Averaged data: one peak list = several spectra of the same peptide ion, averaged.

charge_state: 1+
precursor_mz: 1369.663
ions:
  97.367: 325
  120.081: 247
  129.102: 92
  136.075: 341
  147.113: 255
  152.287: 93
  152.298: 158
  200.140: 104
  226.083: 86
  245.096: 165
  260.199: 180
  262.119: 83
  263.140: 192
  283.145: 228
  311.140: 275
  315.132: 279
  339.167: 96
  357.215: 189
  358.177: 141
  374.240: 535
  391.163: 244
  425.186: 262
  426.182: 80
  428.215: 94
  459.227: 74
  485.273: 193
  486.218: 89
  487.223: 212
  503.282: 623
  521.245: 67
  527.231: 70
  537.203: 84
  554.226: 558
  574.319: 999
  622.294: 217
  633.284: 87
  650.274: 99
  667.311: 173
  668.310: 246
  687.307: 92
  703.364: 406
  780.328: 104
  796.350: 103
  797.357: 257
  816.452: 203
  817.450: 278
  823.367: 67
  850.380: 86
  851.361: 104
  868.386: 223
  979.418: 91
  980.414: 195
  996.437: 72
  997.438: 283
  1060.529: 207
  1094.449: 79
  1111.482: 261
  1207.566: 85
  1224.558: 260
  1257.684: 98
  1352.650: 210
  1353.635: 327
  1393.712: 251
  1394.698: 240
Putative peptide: YFNELEAENIK
ID confidence: very high, 99%
Runners-up: -
Modifications: none
Organism: Escherichia coli
Stretches of unproven order: Y1-F2
Identified fragments: imm(F) (120.081), y(1)-H2O+ (129.102), imm(Y) (136.075), y(1)+ (147.113), y(2)+ (260.199), internal FN (262.119), a(2)+ (283.145), b(2)+ (311.140), internal AEN (315.132), y(3)+ (374.240), internal FNE (391.163), b(3)+ (425.186), internal AENI (428.215), y(4)-H2O+ (485.273), internal NELE (486.218), y(4)+ (503.282), b(4)+ (554.226), y(5)+ (574.319), b(5)-NH3+ (650.274), b(5)+ (667.311), y(6)+ (703.364), b(6)+ (796.350), y(7)+ (816.452), b(7)-NH3+ (850.380), b(8)-NH3+ (979.418), b(8)+ (996.437), parent-NH3+ (1352.650), parent-NH3+ iso1 (1353.635)

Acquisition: Organism: Escherichia coli. The fragments were produced by HCD.